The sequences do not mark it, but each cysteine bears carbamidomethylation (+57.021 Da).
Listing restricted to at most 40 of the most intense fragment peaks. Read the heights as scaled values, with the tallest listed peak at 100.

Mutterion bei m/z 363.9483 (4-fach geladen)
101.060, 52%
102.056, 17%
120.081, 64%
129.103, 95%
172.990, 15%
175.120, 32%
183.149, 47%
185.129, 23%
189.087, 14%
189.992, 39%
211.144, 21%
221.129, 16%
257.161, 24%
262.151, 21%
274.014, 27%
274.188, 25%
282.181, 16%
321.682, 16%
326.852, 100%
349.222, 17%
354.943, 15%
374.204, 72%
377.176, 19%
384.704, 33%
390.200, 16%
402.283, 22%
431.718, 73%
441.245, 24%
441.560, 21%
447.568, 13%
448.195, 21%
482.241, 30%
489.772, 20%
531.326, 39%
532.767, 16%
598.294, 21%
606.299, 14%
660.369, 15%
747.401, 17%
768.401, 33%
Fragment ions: 102.056 Imm-E; 120.081 Imm-F; 175.120 y1; 257.161 y2-NH3; 274.188 y2; 321.682 y5-H2O²⁺; 374.204 y6²⁺; 402.283 y3; 431.718 y7²⁺; 482.241 y8²⁺; 531.326 y4; 532.767 y9²⁺; 606.299 y10²⁺; 660.369 y5; 747.401 y6
First choice: LKFTTDSEEKVR (0.99)
Modified residues: none | Formula: C63H105N17O22 | Calculated mass: 1451.7620 Da | Precursor error: +1.4 ppm | Share of listed intensity explained: 39% | Cleavages seen: 10 of 11 | Source protein: 5'-3' exoribonuclease 1 (XRN1, P22147) | Protein positions: 520-531

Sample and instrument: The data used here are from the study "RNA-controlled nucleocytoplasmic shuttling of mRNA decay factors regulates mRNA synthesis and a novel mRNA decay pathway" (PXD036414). Source organism: Saccharomyces cerevisiae. The study asks how nucleocytoplasmic shuttling of the yeast mRNA decay factor Xrn1, imported by the karyopherin Kap120 through two nuclear localization sequences, controls mRNA synthesis and decay. Proteomics runs profile the interactome of FLAG-tagged Xrn1 purified from yeast. The sample: treatment: anti-FLAG pull-down (bait Xrn1-FLAG); extract: SDS-PAGE in-gel tryptic digest. Protein cleavage by trypsin. The instrument in this experiment was Q Exactive; ions were fragmented by HCD.